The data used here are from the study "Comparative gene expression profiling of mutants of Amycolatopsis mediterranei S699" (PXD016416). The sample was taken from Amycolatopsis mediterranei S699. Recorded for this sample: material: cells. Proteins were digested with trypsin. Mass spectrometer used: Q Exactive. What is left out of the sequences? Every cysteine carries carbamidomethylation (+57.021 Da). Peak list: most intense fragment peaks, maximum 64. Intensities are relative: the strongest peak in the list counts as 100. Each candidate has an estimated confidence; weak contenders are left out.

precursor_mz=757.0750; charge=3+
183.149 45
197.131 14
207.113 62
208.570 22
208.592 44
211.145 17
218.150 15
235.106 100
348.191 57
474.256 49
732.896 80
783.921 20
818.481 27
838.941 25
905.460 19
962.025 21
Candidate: SFLLDQTPQLGNHPYGLAVAK (confidence 0.90)
Modifications: none; Share of listed intensity explained: 59%; Taxon: Amycolatopsis mediterranei
Identified fragments:
- y2, 218.150
- y8, 818.481
- y14++, 732.896
- b2, 235.106
- b3, 348.191
- y16-NH3++, 838.941
- a2, 207.113